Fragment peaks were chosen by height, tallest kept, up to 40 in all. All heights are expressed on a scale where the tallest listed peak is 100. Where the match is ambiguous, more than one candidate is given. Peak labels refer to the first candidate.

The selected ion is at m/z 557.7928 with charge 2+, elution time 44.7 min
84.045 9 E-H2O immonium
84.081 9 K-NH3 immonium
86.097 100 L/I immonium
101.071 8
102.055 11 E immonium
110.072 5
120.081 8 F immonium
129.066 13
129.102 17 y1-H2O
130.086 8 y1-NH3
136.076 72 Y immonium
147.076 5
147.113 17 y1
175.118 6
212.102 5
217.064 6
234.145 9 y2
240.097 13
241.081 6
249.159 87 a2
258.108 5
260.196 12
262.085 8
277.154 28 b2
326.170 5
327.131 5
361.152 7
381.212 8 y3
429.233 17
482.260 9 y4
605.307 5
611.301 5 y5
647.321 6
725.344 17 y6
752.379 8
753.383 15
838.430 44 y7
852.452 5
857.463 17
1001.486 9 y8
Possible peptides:
* LYLNETFSK (0.99)
Modified residues: none; Calculated mass: 1113.5706 Da; Error: +0.4 ppm; Matched intensity: 72%; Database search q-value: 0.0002; Precursor neutral mass: 1113.571 Da; Residues the ladder does not order: none

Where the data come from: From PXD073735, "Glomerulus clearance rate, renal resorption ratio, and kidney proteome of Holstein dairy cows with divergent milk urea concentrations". The sample originates from Bos taurus. Experimental condition: strain: German Holstein; material: kidney cortex and medulla; medium: total mixed ration, 15% crude protein. Protein digestion was performed with trypsin. Spectra from Q Exactive HF.